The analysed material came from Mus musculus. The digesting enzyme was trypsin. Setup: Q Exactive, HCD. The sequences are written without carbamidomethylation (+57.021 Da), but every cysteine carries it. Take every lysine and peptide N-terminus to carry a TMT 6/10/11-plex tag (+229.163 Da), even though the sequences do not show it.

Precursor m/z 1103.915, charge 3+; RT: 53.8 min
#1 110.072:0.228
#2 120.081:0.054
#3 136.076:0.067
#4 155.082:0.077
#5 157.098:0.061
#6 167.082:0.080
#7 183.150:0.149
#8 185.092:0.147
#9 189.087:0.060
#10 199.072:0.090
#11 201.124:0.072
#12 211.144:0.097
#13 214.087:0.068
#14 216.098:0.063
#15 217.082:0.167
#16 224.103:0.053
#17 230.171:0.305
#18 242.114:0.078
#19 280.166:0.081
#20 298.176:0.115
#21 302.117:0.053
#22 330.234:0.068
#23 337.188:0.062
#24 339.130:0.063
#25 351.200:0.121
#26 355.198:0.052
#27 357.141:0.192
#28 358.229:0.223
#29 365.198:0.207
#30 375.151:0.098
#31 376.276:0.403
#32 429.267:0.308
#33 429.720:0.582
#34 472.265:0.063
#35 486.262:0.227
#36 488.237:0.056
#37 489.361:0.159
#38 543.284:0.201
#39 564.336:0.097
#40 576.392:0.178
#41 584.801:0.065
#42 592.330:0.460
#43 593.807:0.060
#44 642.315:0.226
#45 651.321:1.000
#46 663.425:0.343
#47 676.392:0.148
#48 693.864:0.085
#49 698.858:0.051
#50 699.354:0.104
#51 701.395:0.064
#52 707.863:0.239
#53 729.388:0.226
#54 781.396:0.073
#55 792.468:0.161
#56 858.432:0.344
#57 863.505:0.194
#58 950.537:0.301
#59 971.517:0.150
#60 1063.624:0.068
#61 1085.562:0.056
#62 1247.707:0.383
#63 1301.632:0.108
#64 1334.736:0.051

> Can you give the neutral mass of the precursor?
Multiplying (m/z − 1.00728) by 3 gives a neutral mass of 3308.723 Da.

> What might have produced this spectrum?
QAYHEINTDLFM(ox)GPLSPSLSAESSLK, probability 0.99

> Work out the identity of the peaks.
110.072 imm. H, 120.081 imm. F, 136.076 imm. Y, 155.082 int GP, 157.098 int SP-CO, 167.082 int SP-H2O, 183.150 int PL-CO, 185.092 int SP, 189.087 int TD-CO, 199.072 int TD-H2O, 201.124 int LS, 211.144 int PL, 216.098 int NT, 217.082 int TD, 230.171 whole tag, 280.166 int PLS-H2O, 298.176 int PLS, 302.117 int M(ox)GP, 330.234 a(1), 355.198 int GPLS, 358.229 b(1), 365.198 b(4)++, 375.151 int SAES, 376.276 y(1), 429.267 b(2), 429.720 b(5)++, 486.262 b(6)++, 489.361 y(2), 543.284 b(7)++, 564.336 a(3), 576.392 y(3), 584.801 b(8)-H2O++, 592.330 b(3), 593.807 b(8)++, 642.315 b(9)-H2O++, 651.321 b(9)++, 663.425 y(4), 698.858 b(10)-H2O++, 699.354 b(10)-NH3++, 701.395 a(4), 707.863 b(10)++, 729.388 b(4), 781.396 b(11)++, 792.468 y(5), 858.432 b(5), 863.505 y(6), 950.537 y(7), 971.517 b(6), 1063.624 y(8), 1085.562 b(7), 1247.707 y(10), 1301.632 b(9), 1334.736 y(11)

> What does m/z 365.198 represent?
The ion b(4)++ accounts for m/z 365.198: the first 4 residues (QAYH), charge 2+.

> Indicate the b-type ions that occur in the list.
b1, b2, b3, b4, b5, b6, b7, b8, b9, b10 and b11.